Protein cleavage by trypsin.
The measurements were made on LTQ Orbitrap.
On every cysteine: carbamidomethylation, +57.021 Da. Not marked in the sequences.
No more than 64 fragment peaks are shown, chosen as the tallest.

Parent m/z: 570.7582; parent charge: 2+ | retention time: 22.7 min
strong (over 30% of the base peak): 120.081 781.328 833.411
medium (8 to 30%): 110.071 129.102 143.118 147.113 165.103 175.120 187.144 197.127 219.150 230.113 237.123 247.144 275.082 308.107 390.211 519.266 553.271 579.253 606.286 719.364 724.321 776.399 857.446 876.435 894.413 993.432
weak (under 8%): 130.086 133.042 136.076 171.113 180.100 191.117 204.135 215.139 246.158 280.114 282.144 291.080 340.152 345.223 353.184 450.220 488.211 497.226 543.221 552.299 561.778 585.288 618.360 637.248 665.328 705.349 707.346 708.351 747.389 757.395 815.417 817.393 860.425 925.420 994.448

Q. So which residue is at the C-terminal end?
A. R, arginine.

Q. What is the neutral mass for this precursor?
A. First m/z − 1.00728, then × 2: 1139.502 Da.

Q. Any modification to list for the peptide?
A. Negative.

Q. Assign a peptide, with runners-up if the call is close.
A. FCGGLSENTR (near certain, 99%)

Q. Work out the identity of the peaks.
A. 833.411 -> y8, 120.081 -> immonium F, 606.286 -> y5, 993.432 -> y9, 175.120 -> y1, 776.399 -> y7, 390.211 -> y3, 719.364 -> y6, 308.107 -> b2, 275.082 -> int. CGG, 280.114 -> a2, 497.226 -> y9^2, 133.042 -> immonium C(cam), 488.211 -> y9-18^2

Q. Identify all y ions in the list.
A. y1, y3, y5, y6, y7, y8 and y9.

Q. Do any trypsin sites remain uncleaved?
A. Missed cleavages: none.

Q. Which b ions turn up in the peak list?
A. b2.

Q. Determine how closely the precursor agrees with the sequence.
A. The expected m/z is 570.7588, making the error -1.0 ppm.